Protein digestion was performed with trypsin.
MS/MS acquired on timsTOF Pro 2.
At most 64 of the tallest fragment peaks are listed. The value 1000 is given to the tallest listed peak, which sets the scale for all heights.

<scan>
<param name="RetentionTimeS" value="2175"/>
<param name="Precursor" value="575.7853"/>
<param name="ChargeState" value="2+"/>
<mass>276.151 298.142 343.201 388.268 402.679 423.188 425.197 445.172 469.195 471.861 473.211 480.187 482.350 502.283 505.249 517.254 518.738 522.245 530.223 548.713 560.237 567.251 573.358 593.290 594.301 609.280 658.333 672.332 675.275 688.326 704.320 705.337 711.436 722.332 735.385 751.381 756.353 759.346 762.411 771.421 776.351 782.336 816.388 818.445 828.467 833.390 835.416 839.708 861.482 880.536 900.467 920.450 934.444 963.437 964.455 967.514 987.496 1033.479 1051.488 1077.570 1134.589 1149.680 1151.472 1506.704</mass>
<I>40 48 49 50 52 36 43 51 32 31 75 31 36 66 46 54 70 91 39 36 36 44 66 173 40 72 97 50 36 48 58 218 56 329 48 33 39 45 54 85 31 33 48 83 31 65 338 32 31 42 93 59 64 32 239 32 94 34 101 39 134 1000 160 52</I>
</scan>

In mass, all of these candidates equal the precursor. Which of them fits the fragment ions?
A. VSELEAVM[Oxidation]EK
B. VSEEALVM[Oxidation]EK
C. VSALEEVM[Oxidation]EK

A, peptide VSELEAVM[Oxidation]EK. Matching the b and y ions to the spectrum gives 7 for A, 5 for B and 4 for C.

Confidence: confident, 99%
Explained peaks: 276.151 y2+; 423.188 y3+; 593.290 y5+; 722.332 y6+; 835.416 y7+; 964.455 y8+; 1051.488 y9+; 658.333 y6-CH4SO+; 704.320 y6-H2O+; 771.421 y7-CH4SO+; 987.496 y9-CH4SO+; 1033.479 y9-H2O+